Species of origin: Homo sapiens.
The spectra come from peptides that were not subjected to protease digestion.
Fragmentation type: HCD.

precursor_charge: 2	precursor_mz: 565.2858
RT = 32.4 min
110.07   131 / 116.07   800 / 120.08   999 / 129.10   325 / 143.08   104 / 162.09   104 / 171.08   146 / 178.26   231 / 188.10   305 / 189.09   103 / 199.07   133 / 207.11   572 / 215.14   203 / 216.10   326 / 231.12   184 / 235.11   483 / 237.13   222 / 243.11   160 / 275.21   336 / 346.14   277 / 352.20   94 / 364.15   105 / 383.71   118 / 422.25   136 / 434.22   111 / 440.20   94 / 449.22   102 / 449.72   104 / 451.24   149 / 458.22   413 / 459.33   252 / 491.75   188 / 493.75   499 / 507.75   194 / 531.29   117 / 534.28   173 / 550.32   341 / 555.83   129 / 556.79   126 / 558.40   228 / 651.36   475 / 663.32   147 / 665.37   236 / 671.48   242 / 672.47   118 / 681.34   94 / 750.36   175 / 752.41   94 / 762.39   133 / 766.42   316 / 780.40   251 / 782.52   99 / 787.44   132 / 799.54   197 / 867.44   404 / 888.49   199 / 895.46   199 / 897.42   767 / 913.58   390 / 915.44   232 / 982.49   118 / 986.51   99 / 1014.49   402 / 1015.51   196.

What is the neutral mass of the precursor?
Multiplying (m/z − 1.00728) by 2 gives a neutral mass of 1128.557 Da.

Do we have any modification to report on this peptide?
None to report.

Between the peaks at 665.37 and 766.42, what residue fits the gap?
Gap 101.05: threonine (T), residue mass 101.05.

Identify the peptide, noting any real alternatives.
{"FSETGAGKHVP": 0.99}

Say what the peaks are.
110.07 → immonium H
116.07 → y_1
120.08 → immonium F
207.11 → a_2
215.14 → y_2
235.11 → b_2
237.13 → HV internal
346.14 → b_3-H2O
352.20 → y_3
364.15 → b_3
383.71 → y_8(2+)
422.25 → GKHV internal
449.22 → b_9-H2O(2+)
449.72 → b_9-H2O(2+) iso1
458.22 → b_9(2+)
491.75 → y_10(2+)
507.75 → b_10(2+)
665.37 → y_7
766.42 → y_8
895.46 → y_9
897.42 → b_9-H2O
915.44 → b_9
982.49 → y_10
986.51 → a_10
1014.49 → b_10

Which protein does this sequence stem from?
Tubulin alpha-1A chain (TUBA1A, Q71U36), residues 53 to 63; the same sequence is also encoded elsewhere (other genes: 4).

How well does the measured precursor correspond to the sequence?
Calculation gives m/z 565.2855, hence an error of +0.6 ppm.

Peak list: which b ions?
b2, b3, b9 and b10.

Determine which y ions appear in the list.
y1, y2, y3, y7, y8, y9 and y10.